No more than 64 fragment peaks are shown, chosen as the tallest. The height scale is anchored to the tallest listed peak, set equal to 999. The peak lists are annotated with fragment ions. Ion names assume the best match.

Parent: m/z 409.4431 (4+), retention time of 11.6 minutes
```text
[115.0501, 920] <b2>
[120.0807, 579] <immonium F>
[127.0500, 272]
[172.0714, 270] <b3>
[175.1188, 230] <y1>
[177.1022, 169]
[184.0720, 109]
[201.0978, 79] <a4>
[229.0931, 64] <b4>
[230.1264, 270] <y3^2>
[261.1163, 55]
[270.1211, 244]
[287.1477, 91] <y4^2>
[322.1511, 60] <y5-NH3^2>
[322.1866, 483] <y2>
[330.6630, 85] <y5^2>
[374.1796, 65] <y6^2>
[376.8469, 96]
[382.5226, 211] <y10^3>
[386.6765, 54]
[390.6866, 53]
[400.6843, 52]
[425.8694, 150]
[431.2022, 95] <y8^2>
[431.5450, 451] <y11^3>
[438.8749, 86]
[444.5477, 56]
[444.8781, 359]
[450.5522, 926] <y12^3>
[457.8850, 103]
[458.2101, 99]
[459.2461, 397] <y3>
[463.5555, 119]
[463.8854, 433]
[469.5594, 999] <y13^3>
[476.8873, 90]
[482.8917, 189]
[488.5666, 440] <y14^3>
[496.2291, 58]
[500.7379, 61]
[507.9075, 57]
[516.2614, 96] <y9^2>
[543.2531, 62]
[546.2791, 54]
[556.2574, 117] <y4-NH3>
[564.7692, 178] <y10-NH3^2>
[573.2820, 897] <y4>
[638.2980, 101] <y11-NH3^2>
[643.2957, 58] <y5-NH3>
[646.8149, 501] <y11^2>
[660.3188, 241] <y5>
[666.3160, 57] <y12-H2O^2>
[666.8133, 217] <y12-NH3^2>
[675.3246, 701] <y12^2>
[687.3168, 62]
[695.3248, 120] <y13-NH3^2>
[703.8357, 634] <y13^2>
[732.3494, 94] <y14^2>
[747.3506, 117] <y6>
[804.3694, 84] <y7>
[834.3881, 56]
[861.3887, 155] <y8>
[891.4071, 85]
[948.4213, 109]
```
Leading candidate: GGGGGGFNR[+14.0157]GGSSNHFR, probability 99%
Modifications: methylation on R9 | Calculated monoisotopic mass: 1633.7458 Da | Precursor error: -1.5 ppm | Explained intensity: 77% | Bond coverage: 15 of 16 | Protein: H/ACA ribonucleoprotein complex subunit 1 (GAR1, Q9NY12) | Residues: 14-30 | Precursor neutral mass: 1633.743 Da

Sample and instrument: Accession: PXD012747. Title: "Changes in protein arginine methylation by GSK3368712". Source organism: Homo sapiens. The proteins had been digested by trypsin. The method of fragmentation was HCD.